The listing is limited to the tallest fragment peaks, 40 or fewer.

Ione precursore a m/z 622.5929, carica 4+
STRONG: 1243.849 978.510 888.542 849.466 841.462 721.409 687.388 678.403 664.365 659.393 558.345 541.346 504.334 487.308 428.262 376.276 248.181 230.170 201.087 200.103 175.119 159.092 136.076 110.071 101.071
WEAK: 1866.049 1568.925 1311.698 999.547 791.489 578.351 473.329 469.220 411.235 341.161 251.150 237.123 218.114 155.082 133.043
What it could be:
#1 YTYGK(tmt)PMLGAVQVSVC(cam)QK(tmt) - 0.90
Modified residues: a TMT 6/10/11-plex tag on K5, carbamidomethylation on C16 and a TMT 6/10/11-plex tag on K18
Elemental formula: C106[13C]8H185N25[15N]2O30S2
Precursor mass error: -0.3 ppm
Share of listed intensity explained: 29%
Bond coverage: 4 of 17
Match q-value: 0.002
From protein: Alpha-2-macroglobulin-like protein 1 (A2ML1, A8K2U0)
Location: 244-261
Observed mass: 2486.342 Da
Ions assigned: 376.28 (y1 +K(tmt)), 504.33 (y2 +Q), 664.37 (y3 +C(cam)), 1311.70 (b10), 487.31 (y2-NH3), 237.12 (a2), 578.35 (internal YGK(tmt)), 101.07 (imm. Q), 133.04 (imm. C(cam)), 136.08 (imm. Y), 230.17 (cleaved tag)

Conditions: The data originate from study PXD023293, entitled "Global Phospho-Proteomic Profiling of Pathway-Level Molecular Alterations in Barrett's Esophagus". Material from Homo sapiens was analysed. Recorded for this sample: material: esophageal biopsy; multiplexed: Barrett's esophagus, paired adjacent normal and non-Barrett's control biopsies. enzyme=trypsin. Run on Q Exactive HF-X. The software merged each recognised isotope cluster into one peak at charge 1.